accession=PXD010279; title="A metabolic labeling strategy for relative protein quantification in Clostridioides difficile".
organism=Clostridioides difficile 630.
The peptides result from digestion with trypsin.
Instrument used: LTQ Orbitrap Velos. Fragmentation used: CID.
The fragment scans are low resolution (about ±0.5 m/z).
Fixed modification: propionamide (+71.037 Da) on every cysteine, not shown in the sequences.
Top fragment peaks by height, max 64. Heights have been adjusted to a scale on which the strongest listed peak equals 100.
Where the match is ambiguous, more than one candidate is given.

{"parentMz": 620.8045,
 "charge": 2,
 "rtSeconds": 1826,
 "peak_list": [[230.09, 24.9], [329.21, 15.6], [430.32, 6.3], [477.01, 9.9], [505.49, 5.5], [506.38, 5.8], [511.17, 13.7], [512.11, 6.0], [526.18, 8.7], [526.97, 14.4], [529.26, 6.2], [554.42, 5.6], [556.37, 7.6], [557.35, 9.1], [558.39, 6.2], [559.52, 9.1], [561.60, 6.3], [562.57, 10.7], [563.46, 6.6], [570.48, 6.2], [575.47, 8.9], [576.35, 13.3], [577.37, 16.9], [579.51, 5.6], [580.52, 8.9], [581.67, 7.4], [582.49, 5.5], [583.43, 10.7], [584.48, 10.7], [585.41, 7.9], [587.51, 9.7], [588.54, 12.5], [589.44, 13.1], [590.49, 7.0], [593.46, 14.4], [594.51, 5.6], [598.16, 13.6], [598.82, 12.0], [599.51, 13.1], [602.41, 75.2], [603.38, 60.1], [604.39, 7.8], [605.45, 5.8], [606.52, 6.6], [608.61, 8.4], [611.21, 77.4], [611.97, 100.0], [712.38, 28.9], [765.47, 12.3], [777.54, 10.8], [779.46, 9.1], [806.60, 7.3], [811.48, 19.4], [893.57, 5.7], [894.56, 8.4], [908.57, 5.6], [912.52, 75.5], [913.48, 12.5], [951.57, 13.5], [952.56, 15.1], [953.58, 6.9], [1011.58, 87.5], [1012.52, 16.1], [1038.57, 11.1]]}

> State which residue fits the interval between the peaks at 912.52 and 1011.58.
The residue mass of valine (V) is 99.07, which matches the gap of 99.06.

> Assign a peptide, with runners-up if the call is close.
TQVTVEYEGSK 98%

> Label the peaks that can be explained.
230.09 -> b2, 329.21 -> b3, 430.32 -> b4, 506.38 -> y9(2+), 529.26 -> b5, 570.48 -> y10(2+), 583.43 -> y5, 611.97 -> parent-H2O(2+), 712.38 -> y6, 811.48 -> y7, 912.52 -> y8, 913.48 -> y8 13C, 1011.58 -> y9, 1012.52 -> y9 13C

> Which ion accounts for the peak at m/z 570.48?
For m/z 570.48, the assignment is y10(2+): the last 10 residues (QVTVEYEGSK), charge 2+.